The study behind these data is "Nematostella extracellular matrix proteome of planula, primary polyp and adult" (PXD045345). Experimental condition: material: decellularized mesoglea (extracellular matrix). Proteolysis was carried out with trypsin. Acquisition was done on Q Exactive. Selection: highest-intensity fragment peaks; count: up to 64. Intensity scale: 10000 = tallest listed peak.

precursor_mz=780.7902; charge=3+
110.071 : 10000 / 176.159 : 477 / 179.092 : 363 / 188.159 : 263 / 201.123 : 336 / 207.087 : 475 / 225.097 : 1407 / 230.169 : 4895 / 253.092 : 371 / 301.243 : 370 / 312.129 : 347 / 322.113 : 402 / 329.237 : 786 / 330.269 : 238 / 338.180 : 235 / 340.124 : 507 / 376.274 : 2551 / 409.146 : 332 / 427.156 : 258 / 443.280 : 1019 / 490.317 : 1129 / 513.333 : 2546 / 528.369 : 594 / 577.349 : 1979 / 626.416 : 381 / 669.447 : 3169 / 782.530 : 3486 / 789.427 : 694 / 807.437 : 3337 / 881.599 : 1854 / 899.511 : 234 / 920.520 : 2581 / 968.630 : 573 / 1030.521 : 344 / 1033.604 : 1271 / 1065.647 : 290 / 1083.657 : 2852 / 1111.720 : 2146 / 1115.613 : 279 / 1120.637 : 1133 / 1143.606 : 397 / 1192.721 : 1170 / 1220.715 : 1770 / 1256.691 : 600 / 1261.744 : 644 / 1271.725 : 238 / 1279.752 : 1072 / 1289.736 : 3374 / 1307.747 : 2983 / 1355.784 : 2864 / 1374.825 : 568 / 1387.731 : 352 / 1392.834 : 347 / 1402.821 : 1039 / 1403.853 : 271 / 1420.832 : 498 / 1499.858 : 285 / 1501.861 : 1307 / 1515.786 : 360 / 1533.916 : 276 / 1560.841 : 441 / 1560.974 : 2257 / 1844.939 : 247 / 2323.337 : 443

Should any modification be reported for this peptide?
Yes, the peptide is modified: a TMT 6/10/11-plex tag on the N-terminus and a TMT 6/10/11-plex tag on K17.

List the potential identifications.
1) (tmt)-VNIILVSDHSLIETSNK(tmt) (confidence 99%)

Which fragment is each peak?
m/z 110.071: imm. H
m/z 201.123: internal-SL
m/z 207.087: internal-HS-H2O
m/z 225.097: internal-HS
m/z 230.169: tag ion
m/z 253.092: internal-DH
m/z 301.243: a1
m/z 322.113: internal-SDH-H2O
m/z 329.237: b1
m/z 338.180: internal-HSL
m/z 340.124: internal-SDH
m/z 376.274: y1
m/z 427.156: internal-SDHS
m/z 443.280: b2
m/z 490.317: y2
m/z 528.369: a3
m/z 577.349: y3
m/z 669.447: b4
m/z 782.530: b5
m/z 789.427: y5-H2O
m/z 807.437: y5
m/z 881.599: b6
m/z 920.520: y6
m/z 968.630: b7
m/z 1033.604: y7
m/z 1065.647: b8-H2O
m/z 1083.657: b8
m/z 1120.637: y8
m/z 1192.721: a9
m/z 1220.715: b9
m/z 1279.752: a10
m/z 1289.736: b10-H2O
m/z 1307.747: b10
m/z 1392.834: a11
m/z 1402.821: b11-H2O
m/z 1420.832: b11
m/z 1533.916: b12

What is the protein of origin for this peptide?
Uncharacterized protein (NEMVEDRAFT_v1g78986, A7RES2), residues 204 to 220.

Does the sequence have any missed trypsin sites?
There are none.

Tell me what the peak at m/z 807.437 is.
You are looking at y5 at m/z 807.437, which corresponds to the last 5 residues (ETSNK), charge 1+.

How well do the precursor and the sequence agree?
Taking 780.7895 as the calculated m/z, the error equals +0.9 ppm.